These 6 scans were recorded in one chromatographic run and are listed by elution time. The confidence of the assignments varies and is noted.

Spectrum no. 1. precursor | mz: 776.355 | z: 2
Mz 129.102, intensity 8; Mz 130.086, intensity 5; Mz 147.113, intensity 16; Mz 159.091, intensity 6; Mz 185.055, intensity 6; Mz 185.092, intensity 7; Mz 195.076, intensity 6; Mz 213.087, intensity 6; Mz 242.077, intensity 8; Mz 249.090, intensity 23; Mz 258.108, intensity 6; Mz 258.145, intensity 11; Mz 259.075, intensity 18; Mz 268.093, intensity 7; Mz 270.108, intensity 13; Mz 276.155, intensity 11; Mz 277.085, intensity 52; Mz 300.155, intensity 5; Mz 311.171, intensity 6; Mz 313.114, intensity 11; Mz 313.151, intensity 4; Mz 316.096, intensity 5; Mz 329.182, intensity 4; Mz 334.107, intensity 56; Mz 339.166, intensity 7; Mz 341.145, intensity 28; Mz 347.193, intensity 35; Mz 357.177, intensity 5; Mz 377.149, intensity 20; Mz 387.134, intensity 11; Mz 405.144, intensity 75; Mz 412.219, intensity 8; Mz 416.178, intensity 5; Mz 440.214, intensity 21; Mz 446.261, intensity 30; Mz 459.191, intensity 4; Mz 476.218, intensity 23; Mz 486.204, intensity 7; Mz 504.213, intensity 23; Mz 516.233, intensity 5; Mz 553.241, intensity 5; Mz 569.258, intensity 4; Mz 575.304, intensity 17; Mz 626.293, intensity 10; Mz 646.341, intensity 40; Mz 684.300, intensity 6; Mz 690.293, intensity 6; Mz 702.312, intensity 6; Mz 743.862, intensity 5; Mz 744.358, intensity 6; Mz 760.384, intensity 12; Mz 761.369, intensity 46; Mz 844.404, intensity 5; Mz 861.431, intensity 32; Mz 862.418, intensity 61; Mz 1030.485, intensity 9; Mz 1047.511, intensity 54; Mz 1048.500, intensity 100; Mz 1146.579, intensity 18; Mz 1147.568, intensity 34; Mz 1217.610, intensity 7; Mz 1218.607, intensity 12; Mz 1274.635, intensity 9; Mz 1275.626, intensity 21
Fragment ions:
ion	m/z
y9	1048.50
b4	405.14
y8	862.42
b3	334.11
b2	277.09
y7	761.37
y6	646.34
y3	347.19
y10	1147.57
y4	446.26
b4-CH4SO	341.15
a2	249.09
a5	476.22
b5	504.21
b5-CH4SO	440.21
y12	1275.63
a4	377.15
b2-H2O	259.08
y5	575.30
y1	147.11
b3-CH4SO	270.11
y11	1218.61
y2	276.16
b4-H2O	387.13
y2-H2O	258.15
b6-CH4SO	626.29
y9-H2O	1030.49
y1-H2O	129.10
b5-H2O	486.20
b2-CH4SO	213.09
precursor-CH4SO++	744.36
b6	690.29
immonium W	159.09
int. EGA	258.11
b3-H2O	316.10
int. AEV	300.16
int. EGAV	357.18
y8-H2O	844.40
y1-NH3	130.09
y9-NH3++	516.23
y3-H2O	329.18
Best match: M(ox)EGAVWTN(deam)AEVAEK (0.98)
Chemical formula: C66H102N16O25S; Intensity explained: 79%

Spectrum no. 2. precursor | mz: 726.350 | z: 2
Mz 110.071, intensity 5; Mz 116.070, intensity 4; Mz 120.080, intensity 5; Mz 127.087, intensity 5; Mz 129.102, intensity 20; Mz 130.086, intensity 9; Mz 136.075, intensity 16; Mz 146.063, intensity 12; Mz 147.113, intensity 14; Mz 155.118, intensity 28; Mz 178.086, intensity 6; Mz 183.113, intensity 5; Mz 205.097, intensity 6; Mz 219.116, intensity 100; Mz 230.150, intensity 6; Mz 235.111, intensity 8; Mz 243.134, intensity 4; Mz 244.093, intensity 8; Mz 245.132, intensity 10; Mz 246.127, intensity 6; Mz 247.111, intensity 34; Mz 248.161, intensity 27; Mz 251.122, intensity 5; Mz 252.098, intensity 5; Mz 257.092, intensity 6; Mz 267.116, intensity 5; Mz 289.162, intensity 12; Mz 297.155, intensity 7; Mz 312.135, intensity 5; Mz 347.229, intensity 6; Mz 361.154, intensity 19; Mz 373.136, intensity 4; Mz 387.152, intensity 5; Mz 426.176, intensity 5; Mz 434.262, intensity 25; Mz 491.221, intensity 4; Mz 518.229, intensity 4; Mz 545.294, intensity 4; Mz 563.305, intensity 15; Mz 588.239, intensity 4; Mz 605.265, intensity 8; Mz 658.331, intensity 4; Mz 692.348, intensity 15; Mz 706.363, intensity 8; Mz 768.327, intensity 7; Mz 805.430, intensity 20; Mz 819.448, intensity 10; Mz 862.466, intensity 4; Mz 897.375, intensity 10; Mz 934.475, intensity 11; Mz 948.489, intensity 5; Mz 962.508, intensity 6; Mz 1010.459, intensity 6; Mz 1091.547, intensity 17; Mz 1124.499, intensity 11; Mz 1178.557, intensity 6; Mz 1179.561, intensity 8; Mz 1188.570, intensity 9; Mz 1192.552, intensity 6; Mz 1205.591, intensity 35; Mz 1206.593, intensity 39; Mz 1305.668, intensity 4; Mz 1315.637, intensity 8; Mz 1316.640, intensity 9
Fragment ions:
ion	m/z
a2	219.12
y10 isotope	1206.59
y10	1205.59
b2	247.11
y2	248.16
y4	434.26
y1-H2O	129.10
y7	805.43
b3	361.15
y9	1091.55
y5	563.31
y6	692.35
y1	147.11
y10-NH3	1188.57
y1-NH3	130.09
b3-CH4SO	297.16
y3	347.23
y2-H2O	230.15
y8	948.49
b2-CH4SO	183.11
y5-H2O	545.29
int. LE	243.13
Best match: M(ox)VNE(me)E(me)LEESVTK (0.70); alternatively M(ox)VNE(me)ELE(me)ESVTK (0.10); alternatively M(ox)VNEE(me)LE(me)ESVTK (0.05)
The fragments leave the site open.

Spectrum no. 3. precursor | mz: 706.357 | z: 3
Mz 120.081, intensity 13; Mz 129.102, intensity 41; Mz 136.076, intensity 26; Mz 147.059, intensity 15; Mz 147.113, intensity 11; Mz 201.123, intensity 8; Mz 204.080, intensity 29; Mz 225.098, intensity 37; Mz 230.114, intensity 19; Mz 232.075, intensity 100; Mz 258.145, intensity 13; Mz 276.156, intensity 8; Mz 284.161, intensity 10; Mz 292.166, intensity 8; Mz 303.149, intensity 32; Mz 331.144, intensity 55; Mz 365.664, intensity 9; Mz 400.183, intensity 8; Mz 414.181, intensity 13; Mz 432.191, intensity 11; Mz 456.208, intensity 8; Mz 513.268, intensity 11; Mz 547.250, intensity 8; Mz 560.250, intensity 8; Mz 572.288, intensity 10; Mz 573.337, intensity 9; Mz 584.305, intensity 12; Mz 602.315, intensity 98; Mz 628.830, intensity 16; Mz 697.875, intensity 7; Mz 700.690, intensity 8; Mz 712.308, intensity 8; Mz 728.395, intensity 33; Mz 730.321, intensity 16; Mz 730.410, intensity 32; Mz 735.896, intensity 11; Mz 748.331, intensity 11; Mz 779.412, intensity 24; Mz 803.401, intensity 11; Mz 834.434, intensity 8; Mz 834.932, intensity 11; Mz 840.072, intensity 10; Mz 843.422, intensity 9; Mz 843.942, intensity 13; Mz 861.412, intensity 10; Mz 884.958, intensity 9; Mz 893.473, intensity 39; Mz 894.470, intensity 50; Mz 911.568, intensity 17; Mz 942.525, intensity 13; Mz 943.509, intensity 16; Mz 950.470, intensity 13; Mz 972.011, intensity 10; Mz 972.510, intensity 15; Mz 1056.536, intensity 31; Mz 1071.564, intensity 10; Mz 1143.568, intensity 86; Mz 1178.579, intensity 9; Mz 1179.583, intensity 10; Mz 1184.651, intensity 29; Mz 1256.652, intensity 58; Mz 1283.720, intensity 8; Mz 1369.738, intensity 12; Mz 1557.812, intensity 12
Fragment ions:
ion	m/z
b2	232.08
y5	602.32
y9	1143.57
y10	1256.65
b3	331.14
y1-H2O	129.10
y7	893.47
y6	730.41
a3	303.15
y8	1056.54
a2	204.08
immonium Y	136.08
y13++	779.41
int. TQ	230.11
y10++	628.83
b7-H2O	730.32
a1	147.06
y17++ isotope	972.51
b4-H2O	414.18
y2-H2O	258.15
y13	1557.81
y5-H2O	584.31
y11	1369.74
b7	748.33
y1	147.11
b4	432.19
y14-NH3++	834.93
y12++	735.90
y9++	572.29
y17++	972.01
b8	861.41
y15-H2O++	884.96
y14-H2O++	834.43
int. PTQE	456.21
precursor-NH3+++	700.69
int. VT	201.12
int. YK	292.17
b5	560.25
y2	276.16
Best match: (carb)-MGVTQSTILSYYKPTQEK (0.85)
Chemical formula: C93H149N23O31S; Intensity explained: 72%

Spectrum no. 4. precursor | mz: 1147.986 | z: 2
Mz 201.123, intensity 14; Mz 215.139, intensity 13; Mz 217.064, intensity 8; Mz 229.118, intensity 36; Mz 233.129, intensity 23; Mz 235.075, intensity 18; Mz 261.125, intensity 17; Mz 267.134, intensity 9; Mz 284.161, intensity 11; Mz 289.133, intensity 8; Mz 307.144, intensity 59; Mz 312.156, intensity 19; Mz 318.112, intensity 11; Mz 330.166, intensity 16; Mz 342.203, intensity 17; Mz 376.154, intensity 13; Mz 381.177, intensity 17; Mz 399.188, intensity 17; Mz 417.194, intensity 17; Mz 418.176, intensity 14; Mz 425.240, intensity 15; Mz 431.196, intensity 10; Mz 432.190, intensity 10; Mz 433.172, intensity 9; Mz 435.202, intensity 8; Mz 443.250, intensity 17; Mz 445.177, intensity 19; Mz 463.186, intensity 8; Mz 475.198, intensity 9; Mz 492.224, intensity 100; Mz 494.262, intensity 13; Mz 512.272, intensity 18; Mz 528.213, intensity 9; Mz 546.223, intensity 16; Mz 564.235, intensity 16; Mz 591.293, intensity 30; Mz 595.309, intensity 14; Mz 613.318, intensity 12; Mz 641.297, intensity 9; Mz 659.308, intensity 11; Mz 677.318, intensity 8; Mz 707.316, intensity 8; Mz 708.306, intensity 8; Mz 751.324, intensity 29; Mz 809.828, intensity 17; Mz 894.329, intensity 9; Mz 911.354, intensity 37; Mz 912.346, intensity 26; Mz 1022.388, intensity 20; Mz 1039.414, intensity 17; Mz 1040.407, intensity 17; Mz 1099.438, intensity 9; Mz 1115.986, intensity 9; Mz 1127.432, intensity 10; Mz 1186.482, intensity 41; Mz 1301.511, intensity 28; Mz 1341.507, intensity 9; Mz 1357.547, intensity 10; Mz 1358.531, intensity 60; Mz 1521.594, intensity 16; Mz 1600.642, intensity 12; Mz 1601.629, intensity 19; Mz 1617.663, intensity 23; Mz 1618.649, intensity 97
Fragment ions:
ion	m/z
y4	492.22
y13	1618.65
y11	1358.53
y2	307.14
y9	1186.48
y7	911.35
b2	229.12
y5	591.29
y6	751.32
y10	1301.51
int. PY-CO	233.13
y8-NH3	1022.39
int. DLT-H2O	312.16
y13-NH3	1601.63
int. SM(ox)	235.08
b5-H2O	512.27
y13++	809.83
y8	1039.41
b4	443.25
b3	342.20
y3-H2O	417.19
int. PY	261.13
y12	1521.59
int. DLT	330.17
b4-H2O	425.24
y3-NH3	418.18
a2	201.12
int. LT	215.14
b6-CH4SO	613.32
b6-H2O	659.31
y11-NH3	1341.51
int. TSM(ox)P	433.17
y7-NH3	894.33
precursor-CH4SO++	1115.99
y4-NH3	475.20
int. SM(ox)-H2O	217.06
y2-H2O	289.13
b6	677.32
y3	435.20
Best match: LDLTSM(ox)PYGN(deam)FQC(cam)C(cam)VGQC(cam)K (0.98)
Chemical formula: C95H147N25O33S4; Intensity explained: 74%

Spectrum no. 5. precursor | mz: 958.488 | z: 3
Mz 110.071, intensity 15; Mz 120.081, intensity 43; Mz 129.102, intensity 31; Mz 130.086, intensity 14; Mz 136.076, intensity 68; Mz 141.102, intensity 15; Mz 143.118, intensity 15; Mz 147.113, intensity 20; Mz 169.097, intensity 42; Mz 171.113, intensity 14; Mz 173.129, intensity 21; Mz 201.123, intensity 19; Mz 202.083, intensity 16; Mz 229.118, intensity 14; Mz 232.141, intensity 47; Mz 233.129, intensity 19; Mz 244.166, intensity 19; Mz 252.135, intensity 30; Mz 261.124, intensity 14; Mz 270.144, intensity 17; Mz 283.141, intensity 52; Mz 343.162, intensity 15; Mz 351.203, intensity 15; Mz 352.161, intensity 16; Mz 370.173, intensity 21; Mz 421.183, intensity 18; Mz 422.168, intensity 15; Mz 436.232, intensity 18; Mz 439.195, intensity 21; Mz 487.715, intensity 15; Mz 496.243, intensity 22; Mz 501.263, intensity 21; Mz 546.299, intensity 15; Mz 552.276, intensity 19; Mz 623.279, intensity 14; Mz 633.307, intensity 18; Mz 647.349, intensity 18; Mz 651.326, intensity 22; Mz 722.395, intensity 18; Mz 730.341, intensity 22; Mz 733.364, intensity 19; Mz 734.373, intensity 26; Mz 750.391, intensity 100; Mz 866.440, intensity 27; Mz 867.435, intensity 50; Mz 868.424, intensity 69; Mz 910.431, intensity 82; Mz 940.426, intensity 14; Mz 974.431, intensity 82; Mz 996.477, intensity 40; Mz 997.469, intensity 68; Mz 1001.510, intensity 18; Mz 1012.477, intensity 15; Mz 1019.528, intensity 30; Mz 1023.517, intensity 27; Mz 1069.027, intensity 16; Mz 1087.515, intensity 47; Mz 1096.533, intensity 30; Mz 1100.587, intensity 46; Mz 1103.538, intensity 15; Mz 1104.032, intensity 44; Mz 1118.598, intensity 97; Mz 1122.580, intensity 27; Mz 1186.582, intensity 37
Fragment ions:
ion	m/z
b6	750.39
b10	1118.60
y8-CH4SO	910.43
y8	974.43
immonium Y	136.08
int. PAN	283.14
y9	1087.52
b10-H2O	1100.59
immonium F	120.08
int. PA	169.10
y10	1186.58
y1-H2O	129.10
int. PAT-H2O	252.14
b9	1019.53
y10-CH4SO	1122.58
y9-CH4SO	1023.52
y6	730.34
b5	651.33
y4	496.24
int. TV-CO	173.13
int. PANS	370.17
b9-H2O++	501.26
y7++	439.20
y1	147.11
b6-NH3	733.36
int. TV	201.12
b3	436.23
b9-H2O	1001.51
b5-H2O	633.31
a6	722.40
int. PAT	270.14
int. NS	202.08
immonium H	110.07
int. PA-CO	141.10
y8++	487.72
y1-NH3	130.09
Best match: QLH(cam)SQVPATVPANSSIVLPM(ox)SFYADK (0.30); alternatively (cam)-QLHSQVPATVPANSSIVLPM(ox)SFYADK (0.10)
The fragments leave the site open.

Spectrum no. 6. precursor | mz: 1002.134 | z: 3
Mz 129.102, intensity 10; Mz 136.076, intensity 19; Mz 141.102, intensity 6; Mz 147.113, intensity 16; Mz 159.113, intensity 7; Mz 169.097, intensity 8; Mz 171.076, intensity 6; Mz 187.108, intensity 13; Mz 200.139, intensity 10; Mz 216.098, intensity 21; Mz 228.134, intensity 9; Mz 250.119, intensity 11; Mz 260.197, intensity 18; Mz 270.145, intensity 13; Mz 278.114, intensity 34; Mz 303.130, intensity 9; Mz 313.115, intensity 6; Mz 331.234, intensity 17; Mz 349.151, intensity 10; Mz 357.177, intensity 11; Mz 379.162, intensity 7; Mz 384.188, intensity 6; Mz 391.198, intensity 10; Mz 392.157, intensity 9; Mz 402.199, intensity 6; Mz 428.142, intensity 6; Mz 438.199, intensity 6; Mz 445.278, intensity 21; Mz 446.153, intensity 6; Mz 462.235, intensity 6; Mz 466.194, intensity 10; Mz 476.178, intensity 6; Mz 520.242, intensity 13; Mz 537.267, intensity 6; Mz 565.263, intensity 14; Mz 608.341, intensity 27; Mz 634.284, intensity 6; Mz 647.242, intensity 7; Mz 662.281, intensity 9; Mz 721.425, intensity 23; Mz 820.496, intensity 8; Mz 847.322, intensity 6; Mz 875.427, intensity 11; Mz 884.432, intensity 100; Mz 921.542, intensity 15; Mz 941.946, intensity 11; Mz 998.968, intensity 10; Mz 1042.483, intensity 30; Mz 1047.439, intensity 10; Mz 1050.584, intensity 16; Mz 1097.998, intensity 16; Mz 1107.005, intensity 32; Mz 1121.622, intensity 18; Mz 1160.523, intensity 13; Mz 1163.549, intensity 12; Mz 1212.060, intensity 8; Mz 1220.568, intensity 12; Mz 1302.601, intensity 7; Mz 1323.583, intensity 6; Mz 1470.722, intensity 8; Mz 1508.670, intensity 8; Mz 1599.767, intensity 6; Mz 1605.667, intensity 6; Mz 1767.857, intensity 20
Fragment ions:
ion	m/z
y16++	884.43
int. NY	278.11
y20++	1107.01
y19++	1042.48
y5	608.34
y6	721.43
y4	445.28
int. TN	216.10
y16	1767.86
immonium Y	136.08
y10	1121.62
y2	260.20
y3	331.23
y9	1050.58
y1	147.11
y20-H2O++	1098.00
y8	921.54
b5	565.26
int. YNIE	520.24
b3-H2O	270.15
b2	187.11
y22++	1220.57
y21++	1163.55
y16-H2O++	875.43
y17++	941.95
int. NY-CO	250.12
int. NIE	357.18
y18++	998.97
int. YNI	391.20
y1-H2O	129.10
int. YNA	349.15
int. NI-CO	200.14
int. STNY	466.19
int. STN	303.13
b6-NH3	662.28
int. NI	228.13
int. NYN	392.16
y7	820.50
y22-NH3++	1212.06
y13	1470.72
b2-H2O	169.10
int. TNY	379.16
int. PAED(-h2o)DH	647.24
a2	159.11
b4-H2O	384.19
b4	402.20
y14	1599.77
a5	537.27
int. ESND	446.15
int. LYNA	462.24
Best match: VSTNYNIESNDPAED(-h2o)DHAETVLYNALK (0.45); alternatively VSTNYNIESNDPAEDD(-h2o)HAETVLYNALK (0.40)
The fragments leave the site open.

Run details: The sample was taken from Prevotella intermedia ATCC 25611 = DSM 20706. Experimental condition: strain: ATCC 25611. Enzymatic digestion was performed using trypsin. Data were collected on Orbitrap Fusion Lumos.